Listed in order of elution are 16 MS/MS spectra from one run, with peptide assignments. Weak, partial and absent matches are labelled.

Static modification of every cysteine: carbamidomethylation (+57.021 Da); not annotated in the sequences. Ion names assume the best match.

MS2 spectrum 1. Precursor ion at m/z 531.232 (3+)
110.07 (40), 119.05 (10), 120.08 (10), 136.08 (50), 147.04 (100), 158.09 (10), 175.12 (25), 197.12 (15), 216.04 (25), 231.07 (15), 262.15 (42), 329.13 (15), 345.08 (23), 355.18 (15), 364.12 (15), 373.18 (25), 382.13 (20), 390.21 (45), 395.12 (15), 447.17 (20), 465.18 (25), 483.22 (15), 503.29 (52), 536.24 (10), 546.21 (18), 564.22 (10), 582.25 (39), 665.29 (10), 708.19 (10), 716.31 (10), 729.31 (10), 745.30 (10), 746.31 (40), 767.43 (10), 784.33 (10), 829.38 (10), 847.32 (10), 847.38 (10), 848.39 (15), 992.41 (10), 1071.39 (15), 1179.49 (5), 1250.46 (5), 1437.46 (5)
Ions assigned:
262.15	y2
390.21	y3
503.29	y4
847.38	y6
382.13	b3
582.25	b5
745.30	b6
158.09	y1-NH3
373.18	y3-NH3
729.31	y5-NH3
829.38	y6-H2O
992.41	y7-H2O
665.29	y10-H2O++
364.12	b3-H2O
465.18	b4-H2O
1071.39	b8-H2O
345.08	int. TY[+79.9663]
110.07	immonium H
136.08	immonium Y
Peptide call: EDHTVYTY[+79.9663]IQSR
ID confidence: 45%
Could also be: EDHTVYT[+79.9663]YIQSR 45%; EDHTVY[+79.9663]TYIQSR 10%
The fragments leave the site open.

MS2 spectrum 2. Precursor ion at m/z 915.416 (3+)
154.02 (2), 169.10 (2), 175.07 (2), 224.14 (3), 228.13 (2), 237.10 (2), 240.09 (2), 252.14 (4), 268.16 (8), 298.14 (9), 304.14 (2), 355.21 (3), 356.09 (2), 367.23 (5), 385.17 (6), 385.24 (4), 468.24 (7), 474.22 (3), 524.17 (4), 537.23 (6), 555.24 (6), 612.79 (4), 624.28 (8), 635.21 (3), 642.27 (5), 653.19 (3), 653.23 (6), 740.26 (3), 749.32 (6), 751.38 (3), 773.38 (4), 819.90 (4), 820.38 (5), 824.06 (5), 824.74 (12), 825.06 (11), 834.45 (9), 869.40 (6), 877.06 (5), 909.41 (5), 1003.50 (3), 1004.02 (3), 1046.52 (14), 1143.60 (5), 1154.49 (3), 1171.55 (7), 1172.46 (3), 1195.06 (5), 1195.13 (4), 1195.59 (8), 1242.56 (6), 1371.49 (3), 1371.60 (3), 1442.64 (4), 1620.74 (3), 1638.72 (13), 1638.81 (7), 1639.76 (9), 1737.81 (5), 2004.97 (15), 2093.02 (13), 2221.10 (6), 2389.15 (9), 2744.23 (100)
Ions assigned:
749.32	y7
1242.56	y12
1371.60	y13
1442.64	y14
1737.81	y17
869.40	y17++
2004.97	y20
1046.52	y21++
2221.10	y22
2389.15	y24
1195.06	y24++
175.07	b2
356.09	b3
524.17	b5
653.23	b6
740.26	b7
1154.49	y11-NH3
612.79	y12-H2O++
1620.74	y16-H2O
555.24	b6-H3PO4
635.21	b6-H2O
642.27	b7-H3PO4
909.41	parent-H2O+++
2744.23	parent
367.23	int. PAVV
385.17	int. PAES
Peptide call: SST[+79.9663]PAESPAVVPVAEAPSHTPTSDSDK
ID confidence: 60%
Could also be: S[+79.9663]STPAESPAVVPVAEAPSHTPTSDSDK 25%; SS[+79.9663]TPAESPAVVPVAEAPSHTPTSDSDK 5%
The fragments leave the site open.

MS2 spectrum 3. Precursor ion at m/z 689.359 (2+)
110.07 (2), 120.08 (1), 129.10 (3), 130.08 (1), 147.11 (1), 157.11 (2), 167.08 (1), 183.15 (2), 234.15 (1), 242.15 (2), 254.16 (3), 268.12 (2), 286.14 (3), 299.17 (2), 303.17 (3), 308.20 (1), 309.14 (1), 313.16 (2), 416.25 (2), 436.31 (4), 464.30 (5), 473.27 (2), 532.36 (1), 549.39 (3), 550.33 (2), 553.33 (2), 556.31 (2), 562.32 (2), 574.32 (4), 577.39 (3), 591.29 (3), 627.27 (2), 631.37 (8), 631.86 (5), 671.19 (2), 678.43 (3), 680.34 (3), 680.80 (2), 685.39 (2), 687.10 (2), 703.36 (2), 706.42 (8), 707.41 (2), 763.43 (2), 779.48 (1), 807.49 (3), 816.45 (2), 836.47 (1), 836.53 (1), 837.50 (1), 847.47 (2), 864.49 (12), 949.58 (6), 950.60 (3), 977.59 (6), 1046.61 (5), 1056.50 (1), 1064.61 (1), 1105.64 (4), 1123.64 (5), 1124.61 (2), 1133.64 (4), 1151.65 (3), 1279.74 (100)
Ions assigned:
147.11	y1
254.16	b2
464.30	b4
577.39	b5
706.42	b6
864.49	b8
977.59	b9
1064.61	b10
129.10	y1-H2O
130.08	y1-NH3
303.17	y3-H3PO4
416.25	y4-H3PO4
473.27	y5-H3PO4
574.32	y6-H3PO4
703.36	y7-H3PO4
816.45	y8-H3PO4
1123.64	y11-H3PO4
562.32	y11-H3PO4++
847.47	b8-NH3
1046.61	b10-H2O
1133.64	b11-H3PO4
549.39	a5
678.43	a6
949.58	a9
308.20	int. PPI
550.33	int. PPILE
Peptide call: RPPILETGLSS[+79.9663]K
ID confidence: 80%
Could also be: RPPILETGLS[+79.9663]SK 15%
The fragments leave the site open.

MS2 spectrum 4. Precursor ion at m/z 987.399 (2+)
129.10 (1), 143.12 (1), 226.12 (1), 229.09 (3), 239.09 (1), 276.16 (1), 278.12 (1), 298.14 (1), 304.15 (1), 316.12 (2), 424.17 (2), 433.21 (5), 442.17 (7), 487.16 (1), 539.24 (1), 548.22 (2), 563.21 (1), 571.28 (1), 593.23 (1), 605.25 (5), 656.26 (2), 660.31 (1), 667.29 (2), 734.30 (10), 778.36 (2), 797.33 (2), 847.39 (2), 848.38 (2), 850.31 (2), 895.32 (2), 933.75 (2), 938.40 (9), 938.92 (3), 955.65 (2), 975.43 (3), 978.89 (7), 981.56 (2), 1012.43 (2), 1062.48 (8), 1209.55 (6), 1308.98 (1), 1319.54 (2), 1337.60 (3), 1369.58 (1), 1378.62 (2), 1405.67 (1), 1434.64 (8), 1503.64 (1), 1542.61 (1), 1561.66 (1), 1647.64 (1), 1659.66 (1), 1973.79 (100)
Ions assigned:
433.21	y3
605.25	y5
734.30	y6
847.39	y7
975.43	y8
1062.48	y9
1209.55	y10
1337.60	y11
1434.64	y12
229.09	b2
442.17	b5-H3PO4
667.29	b7-H3PO4
938.40	parent-H3PO4++
978.89	parent-NH3++
1973.79	parent
Peptide call: NNSGS[+79.9663]PQFSQIEGDEER
ID confidence: 75%
Could also be: NNS[+79.9663]GSPQFSQIEGDEER 20%
The fragments leave the site open.

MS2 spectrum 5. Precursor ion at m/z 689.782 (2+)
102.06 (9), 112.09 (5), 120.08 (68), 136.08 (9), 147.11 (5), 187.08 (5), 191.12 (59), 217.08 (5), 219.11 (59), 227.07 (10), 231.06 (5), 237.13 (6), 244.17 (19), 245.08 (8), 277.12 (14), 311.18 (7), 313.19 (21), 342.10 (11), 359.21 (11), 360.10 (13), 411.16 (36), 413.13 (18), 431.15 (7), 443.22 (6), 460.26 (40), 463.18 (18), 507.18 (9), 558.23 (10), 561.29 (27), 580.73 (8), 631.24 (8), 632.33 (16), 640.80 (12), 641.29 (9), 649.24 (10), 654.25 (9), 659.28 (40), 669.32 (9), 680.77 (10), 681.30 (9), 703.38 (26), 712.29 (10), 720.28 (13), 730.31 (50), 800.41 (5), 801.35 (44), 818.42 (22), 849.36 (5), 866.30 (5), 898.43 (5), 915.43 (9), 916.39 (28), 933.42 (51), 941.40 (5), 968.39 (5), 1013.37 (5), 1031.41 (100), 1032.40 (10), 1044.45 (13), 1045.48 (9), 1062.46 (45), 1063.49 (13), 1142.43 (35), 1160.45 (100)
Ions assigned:
147.11	y1
244.17	y2
411.16	y3
558.23	y4
659.28	y5
730.31	y6
801.35	y7
916.39	y8
1031.41	y9
1160.45	y10
580.73	y10++
654.25	y11++
219.11	b2
463.18	b4
649.24	b6
720.28	b7
968.39	b9
313.19	y3-H3PO4
460.26	y4-H3PO4
561.29	y5-H3PO4
632.33	y6-H3PO4
703.38	y7-H3PO4
818.42	y8-H3PO4
933.42	y9-H3PO4
1062.46	y10-H3PO4
1142.43	y10-H2O
631.24	b6-H2O
191.12	a2
640.80	parent-H3PO4++
680.77	parent-H2O++
277.12	int. FE
342.10	int. EDD-H2O
360.10	int. EDD
120.08	immonium F
Peptide call: AFEDDAATFS[+79.9663]PK
ID confidence: 99%
Modified residues: phosphorylation on S10

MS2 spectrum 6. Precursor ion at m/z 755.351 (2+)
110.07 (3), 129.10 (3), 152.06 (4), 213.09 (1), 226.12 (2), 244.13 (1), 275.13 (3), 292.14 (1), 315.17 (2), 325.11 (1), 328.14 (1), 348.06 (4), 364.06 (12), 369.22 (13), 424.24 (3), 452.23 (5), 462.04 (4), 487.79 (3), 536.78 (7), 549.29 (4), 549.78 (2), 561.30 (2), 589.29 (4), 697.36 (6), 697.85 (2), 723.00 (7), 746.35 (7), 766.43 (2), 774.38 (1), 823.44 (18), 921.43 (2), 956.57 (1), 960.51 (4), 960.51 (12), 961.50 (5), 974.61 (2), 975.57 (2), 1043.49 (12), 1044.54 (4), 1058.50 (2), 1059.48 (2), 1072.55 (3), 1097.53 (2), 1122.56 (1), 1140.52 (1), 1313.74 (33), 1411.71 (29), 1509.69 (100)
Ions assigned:
369.22	y3
921.43	y9
1058.50	y10
244.13	b3
315.17	b4
452.23	b5
589.29	b6
774.38	b9
766.43	y8-H3PO4
823.44	y9-H3PO4
960.51	y10-H3PO4
549.29	y11-H3PO4++
226.12	b3-H2O
1043.49	b12-H3PO4
424.24	a5
746.35	parent-H2O++
110.07	immonium H
Peptide call: ATAAHHGGASLS[+79.9663]PPR
ID confidence: 80%
Could also be: ATAAHHGGAS[+79.9663]LSPPR 15%
The fragments leave the site open.

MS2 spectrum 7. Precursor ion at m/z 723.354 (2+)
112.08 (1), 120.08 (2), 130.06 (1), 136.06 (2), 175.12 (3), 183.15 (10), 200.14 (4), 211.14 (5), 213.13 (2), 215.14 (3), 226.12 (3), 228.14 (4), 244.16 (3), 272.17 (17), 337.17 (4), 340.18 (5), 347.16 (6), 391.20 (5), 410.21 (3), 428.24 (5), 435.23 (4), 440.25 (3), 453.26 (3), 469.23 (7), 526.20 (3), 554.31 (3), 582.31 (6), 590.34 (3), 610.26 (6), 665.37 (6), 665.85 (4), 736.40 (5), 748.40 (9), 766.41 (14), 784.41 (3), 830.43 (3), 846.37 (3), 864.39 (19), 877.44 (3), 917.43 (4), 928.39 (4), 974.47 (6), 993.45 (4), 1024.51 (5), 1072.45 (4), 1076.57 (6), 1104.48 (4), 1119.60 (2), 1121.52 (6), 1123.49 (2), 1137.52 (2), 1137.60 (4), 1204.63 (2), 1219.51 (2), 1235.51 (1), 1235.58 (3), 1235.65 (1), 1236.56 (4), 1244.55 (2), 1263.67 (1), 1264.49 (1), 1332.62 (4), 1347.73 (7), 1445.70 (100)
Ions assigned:
175.12	y1
272.17	y2
526.20	y4
864.39	y7
993.45	y8
1235.58	y10
1332.62	y11
211.14	b2
453.26	b4
582.31	b5
766.41	y7-H3PO4
1024.51	y9-H3PO4
1104.48	y9-H2O
1137.60	y10-H3PO4
1076.57	b10-H3PO4
183.15	a2
1445.70	parent
469.23	int. PLEE
Peptide call: IPLEEPQLSS[+79.9663]PR
ID confidence: 85%
Could also be: IPLEEPQLS[+79.9663]SPR 10%
The fragments leave the site open.
Modified residues: phosphorylation on S10

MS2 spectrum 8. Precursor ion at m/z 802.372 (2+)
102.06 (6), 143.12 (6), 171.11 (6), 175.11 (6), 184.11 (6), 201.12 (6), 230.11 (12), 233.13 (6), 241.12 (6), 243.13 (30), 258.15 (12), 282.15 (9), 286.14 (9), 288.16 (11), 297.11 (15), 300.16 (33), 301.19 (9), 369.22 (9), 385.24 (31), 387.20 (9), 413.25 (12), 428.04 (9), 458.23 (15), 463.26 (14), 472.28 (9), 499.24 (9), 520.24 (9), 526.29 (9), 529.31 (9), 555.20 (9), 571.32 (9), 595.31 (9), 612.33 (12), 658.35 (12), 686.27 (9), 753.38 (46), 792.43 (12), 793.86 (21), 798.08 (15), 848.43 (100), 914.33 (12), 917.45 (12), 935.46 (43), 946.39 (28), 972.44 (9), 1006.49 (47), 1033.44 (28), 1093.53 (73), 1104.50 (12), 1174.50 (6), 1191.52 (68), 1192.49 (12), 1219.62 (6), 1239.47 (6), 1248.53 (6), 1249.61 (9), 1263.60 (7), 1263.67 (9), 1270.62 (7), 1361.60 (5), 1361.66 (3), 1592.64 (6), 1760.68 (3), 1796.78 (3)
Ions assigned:
595.31	y5
946.39	y8
1033.44	y9
1191.52	y11
1361.60	y13
243.13	b2
300.16	b3
571.32	b6
658.35	b7
848.43	y8-H3PO4
935.46	y9-H3PO4
1006.49	y10-H3PO4
1093.53	y11-H3PO4
1174.50	y11-NH3
282.15	b3-H2O
753.38	parent-H3PO4++
793.86	parent-NH3++
201.12	int. IS
Peptide call: LEGISASPSS[+79.9663]GYLSR
ID confidence: 45%
Could also be: LEGISASPS[+79.9663]SGYLSR 40%; LEGISASPSSGYLS[+79.9663]R 10%
The fragments leave the site open.

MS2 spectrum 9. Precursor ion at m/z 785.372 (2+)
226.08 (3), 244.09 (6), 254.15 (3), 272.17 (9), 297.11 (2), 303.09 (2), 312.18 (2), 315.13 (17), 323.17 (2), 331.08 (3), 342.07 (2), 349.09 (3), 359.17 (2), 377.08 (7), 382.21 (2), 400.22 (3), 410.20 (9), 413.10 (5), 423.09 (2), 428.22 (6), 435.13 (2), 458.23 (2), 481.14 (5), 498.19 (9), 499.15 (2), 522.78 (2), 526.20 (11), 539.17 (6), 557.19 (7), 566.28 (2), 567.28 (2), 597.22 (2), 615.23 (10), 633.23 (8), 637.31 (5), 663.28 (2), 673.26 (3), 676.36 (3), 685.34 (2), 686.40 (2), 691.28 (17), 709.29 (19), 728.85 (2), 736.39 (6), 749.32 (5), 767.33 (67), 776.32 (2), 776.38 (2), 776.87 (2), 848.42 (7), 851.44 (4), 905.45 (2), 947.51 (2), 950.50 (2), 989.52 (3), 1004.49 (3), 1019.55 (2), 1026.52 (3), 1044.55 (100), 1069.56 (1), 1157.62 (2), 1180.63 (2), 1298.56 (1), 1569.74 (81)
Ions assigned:
272.17	y2
458.23	y4
848.42	y7
1044.55	y9
522.78	y9++
1157.62	y10
342.07	b3
413.10	b4
526.20	b5
1298.56	b12
1026.52	y9-H2O
244.09	b3-H3PO4
315.13	b4-H3PO4
428.22	b5-H3PO4
498.19	a5
736.39	parent-H3PO4++
776.38	parent-H2O++
776.87	parent-NH3++
Peptide call: S[+79.9663]SSAIPVYNLGEPR
ID confidence: 45%
Could also be: SSS[+79.9663]AIPVYNLGEPR 30%; SS[+79.9663]SAIPVYNLGEPR 15%
The fragments leave the site open.

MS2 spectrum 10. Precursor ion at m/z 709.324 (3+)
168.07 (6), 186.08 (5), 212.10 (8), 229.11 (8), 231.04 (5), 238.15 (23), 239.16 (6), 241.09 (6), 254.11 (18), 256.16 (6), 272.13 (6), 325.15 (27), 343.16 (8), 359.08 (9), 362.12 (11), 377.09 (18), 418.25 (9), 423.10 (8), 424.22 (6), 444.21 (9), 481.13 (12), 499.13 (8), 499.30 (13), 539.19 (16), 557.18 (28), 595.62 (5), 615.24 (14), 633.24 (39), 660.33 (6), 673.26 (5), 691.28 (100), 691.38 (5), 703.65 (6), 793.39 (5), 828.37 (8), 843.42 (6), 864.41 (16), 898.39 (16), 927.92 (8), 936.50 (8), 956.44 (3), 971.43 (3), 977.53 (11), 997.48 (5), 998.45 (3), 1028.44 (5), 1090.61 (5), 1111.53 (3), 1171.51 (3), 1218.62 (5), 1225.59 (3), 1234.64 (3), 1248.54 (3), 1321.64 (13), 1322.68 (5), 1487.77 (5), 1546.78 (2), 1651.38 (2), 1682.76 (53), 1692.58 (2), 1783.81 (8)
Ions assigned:
898.39	y7
997.48	y8
1321.64	y12
1682.76	y15
1783.81	y16
927.92	y17++
971.43	y18++
272.13	b3
343.16	b4
444.21	b5
843.42	y16-H3PO4++
998.45	y19-NH3++
254.11	b3-H2O
325.15	b4-H2O
703.65	parent-NH3+++
Peptide call: [+42.0106]-AASATPPS[+79.9663]PGGLVAEEQHER
ID confidence: 90%
Modified residues: acetylation on the N-terminus and phosphorylation on S8

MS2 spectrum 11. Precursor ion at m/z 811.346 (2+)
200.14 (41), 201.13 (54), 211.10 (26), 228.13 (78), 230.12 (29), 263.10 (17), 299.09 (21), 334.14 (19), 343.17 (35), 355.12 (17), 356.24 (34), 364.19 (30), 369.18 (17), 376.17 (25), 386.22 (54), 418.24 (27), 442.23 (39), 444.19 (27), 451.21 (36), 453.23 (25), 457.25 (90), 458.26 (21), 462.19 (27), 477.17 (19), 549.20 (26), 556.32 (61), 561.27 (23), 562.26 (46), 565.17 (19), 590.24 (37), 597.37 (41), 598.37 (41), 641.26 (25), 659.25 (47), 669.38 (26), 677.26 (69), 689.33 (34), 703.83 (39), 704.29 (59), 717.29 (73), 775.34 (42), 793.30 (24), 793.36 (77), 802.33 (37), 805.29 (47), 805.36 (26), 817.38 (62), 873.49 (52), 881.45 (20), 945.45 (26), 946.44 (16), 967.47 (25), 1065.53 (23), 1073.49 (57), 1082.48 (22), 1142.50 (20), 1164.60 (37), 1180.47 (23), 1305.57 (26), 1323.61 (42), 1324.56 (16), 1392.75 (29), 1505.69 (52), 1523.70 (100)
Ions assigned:
549.20	y4
677.26	y5
1180.47	y9
228.13	b2
343.17	b3
442.23	b4
704.29	b6
817.38	b7
945.45	b8
1073.49	b9
1323.61	b11
201.13	y2-H3PO4
364.19	y3-H3PO4
451.21	y4-H3PO4
659.25	y5-H2O
967.47	y8-H3PO4
1082.48	y9-H3PO4
211.10	b2-NH3
881.45	b8-CH4SO
1142.50	b10-H2O
1305.57	b11-H2O
200.14	a2
802.33	parent-H2O++
477.17	int. DVDM[+15.9949]
Peptide call: NLDVDM[+15.9949]IQQSYT[+79.9663]V
ID confidence: 90%
Could also be: NLDVDM[+15.9949]IQQS[+79.9663]YTV 10%
The fragments leave the site open.
Modified residues: oxidation on M6 and phosphorylation on T12

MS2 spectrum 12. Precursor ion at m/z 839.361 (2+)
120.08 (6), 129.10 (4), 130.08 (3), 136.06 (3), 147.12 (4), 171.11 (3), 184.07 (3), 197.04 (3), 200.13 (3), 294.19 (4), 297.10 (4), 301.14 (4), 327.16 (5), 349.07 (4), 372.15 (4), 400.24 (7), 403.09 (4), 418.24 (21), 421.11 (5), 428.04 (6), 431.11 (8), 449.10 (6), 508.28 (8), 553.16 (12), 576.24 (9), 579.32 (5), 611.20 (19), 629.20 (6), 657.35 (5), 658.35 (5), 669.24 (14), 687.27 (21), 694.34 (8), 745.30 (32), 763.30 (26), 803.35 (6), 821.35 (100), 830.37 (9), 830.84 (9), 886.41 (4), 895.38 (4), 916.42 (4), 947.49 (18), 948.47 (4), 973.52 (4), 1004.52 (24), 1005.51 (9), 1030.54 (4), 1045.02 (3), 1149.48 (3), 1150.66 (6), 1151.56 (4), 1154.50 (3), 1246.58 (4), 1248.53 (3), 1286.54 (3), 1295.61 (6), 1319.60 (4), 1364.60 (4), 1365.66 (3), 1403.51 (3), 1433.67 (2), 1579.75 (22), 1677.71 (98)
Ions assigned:
147.12	y1
294.19	y2
508.28	y4
579.32	y5
694.34	y6
947.49	y9
1004.52	y10
1151.56	y11
129.10	y1-H2O
372.15	b4-H3PO4
576.24	b6-H3PO4
886.41	b10-H3PO4
1433.67	b15-H3PO4
830.37	parent-H2O++
830.84	parent-NH3++
120.08	immonium F
Peptide call: TNSS[+79.9663]GFGPGVDADVFK
ID confidence: 50%
Could also be: TNS[+79.9663]SGFGPGVDADVFK 25%; T[+79.9663]NSSGFGPGVDADVFK 25%
The fragments leave the site open.

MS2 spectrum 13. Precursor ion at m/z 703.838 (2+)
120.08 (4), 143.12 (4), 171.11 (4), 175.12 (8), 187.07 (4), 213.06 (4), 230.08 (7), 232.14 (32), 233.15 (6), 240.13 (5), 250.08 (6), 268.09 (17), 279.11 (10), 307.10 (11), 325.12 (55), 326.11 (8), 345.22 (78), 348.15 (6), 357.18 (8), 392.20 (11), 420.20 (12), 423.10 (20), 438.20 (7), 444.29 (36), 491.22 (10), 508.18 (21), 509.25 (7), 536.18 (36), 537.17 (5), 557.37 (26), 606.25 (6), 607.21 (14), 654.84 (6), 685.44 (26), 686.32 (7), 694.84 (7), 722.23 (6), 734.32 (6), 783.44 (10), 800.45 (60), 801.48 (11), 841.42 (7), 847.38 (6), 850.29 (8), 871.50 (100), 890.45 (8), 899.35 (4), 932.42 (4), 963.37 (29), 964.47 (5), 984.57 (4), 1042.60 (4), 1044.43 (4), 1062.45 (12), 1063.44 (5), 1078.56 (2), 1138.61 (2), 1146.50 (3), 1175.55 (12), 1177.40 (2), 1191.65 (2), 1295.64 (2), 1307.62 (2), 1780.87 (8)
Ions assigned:
175.12	y1
232.14	y2
345.22	y3
444.29	y4
557.37	y5
685.44	y6
800.45	y7
871.50	y8
984.57	y9
1295.64	y12
423.10	b4
536.18	b5
607.21	b6
722.23	b7
850.29	b8
963.37	b9
1062.45	b10
1175.55	b11
783.44	y7-NH3
268.09	b3-H3PO4
325.12	b4-H3PO4
438.20	b5-H3PO4
964.47	b10-H3PO4
1044.43	b10-H2O
508.18	a5
654.84	parent-H3PO4++
694.84	parent-H2O++
187.07	int. AD
357.18	int. DQL
Peptide call: [-17.0265]-QSS[+79.9663]GLADQLVLGR
ID confidence: 70%
Could also be: [-17.0265]-QS[+79.9663]SGLADQLVLGR 25%
The fragments leave the site open.

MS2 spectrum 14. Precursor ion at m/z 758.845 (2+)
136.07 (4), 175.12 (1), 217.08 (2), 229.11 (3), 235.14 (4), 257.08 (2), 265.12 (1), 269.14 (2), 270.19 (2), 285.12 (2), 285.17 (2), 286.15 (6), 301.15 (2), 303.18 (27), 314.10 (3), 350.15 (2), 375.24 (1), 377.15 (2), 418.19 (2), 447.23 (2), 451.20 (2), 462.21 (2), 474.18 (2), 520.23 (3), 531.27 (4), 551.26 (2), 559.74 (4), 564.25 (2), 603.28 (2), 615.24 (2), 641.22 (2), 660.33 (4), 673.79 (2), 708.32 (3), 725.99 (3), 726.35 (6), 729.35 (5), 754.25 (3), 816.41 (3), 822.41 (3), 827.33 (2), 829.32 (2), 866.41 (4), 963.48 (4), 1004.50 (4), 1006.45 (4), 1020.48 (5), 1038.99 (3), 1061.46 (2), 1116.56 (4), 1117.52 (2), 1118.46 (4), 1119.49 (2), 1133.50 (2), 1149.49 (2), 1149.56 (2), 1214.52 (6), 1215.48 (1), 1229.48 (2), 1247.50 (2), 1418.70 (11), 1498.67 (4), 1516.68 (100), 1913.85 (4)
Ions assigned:
175.12	y1
303.18	y2
660.33	y5
827.33	y6
1061.46	y8
1118.46	y9
559.74	y9++
1247.50	y10
673.79	y11++
270.19	b3
1214.52	b11
286.15	y2-NH3
729.35	y6-H3PO4
866.41	y7-H3PO4
474.18	y7-NH3++
963.48	y8-H3PO4
1020.48	y9-H3PO4
1149.56	y10-H3PO4
1229.48	y10-H2O
615.24	y10-H2O++
1116.56	b11-H3PO4
Peptide call: GLVEGPHS[+79.9663]EIDQR
ID confidence: 99%
Modified residues: phosphorylation on S8

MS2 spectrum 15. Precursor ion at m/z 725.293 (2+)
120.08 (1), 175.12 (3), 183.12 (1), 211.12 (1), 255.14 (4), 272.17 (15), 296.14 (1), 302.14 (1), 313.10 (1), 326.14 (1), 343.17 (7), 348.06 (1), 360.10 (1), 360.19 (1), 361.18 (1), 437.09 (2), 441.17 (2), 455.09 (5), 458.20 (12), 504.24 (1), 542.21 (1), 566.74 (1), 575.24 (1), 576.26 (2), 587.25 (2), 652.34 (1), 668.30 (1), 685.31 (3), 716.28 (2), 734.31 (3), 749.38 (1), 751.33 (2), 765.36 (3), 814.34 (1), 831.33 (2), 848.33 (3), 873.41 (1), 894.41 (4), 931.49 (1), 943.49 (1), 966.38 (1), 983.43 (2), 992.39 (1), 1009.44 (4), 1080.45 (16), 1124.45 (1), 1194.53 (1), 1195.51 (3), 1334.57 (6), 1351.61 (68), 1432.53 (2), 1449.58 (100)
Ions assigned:
175.12	y1
272.17	y2
716.28	y5
992.39	y7
343.17	b3
458.20	b4
734.31	b6
255.14	y2-NH3
765.36	y6-H3PO4
894.41	y7-H3PO4
1009.44	y8-H3PO4
211.12	b2-NH3
441.17	b4-NH3
831.33	b7-NH3
1080.45	b9-H3PO4
1449.58	parent
360.10	int. DDE
Peptide call: RADDEFNYS[+79.9663]PR
ID confidence: 99%
Modified residues: phosphorylation on S9

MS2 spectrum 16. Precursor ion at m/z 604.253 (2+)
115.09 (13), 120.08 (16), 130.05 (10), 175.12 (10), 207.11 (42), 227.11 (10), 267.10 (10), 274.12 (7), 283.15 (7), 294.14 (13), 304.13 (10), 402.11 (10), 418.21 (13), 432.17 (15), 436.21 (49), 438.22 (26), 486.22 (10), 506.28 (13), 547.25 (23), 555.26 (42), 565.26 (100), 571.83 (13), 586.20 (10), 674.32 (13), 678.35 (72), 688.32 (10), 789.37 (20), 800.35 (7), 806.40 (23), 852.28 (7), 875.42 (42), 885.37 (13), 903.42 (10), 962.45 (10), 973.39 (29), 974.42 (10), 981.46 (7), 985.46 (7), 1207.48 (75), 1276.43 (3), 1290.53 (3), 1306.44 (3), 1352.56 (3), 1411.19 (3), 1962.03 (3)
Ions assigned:
175.12	y1
436.21	y4
565.26	y5
678.35	y6
806.40	y7
973.39	y8
402.11	b3
418.21	y4-H2O
547.25	y5-H2O
274.12	y5-H2O++
789.37	y7-NH3
875.42	y8-H3PO4
438.22	y8-H3PO4++
304.13	b3-H3PO4
674.32	b6-H3PO4
207.11	a2
555.26	parent-H3PO4++
Peptide call: SFS[+79.9663]QIESSSR
ID confidence: 99%
Modified residues: phosphorylation on S3

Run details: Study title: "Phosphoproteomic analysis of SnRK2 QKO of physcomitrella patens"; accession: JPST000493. Phosphopeptide analysis by LC-MS/MS on a TripleTOF 5600; identification with Mascot and label-free quantification with Skyline. Sample conditions: organism: Physcomitrella patens. The protein sample was treated with trypsin for digestion. Instrument = TripleTOF 5600.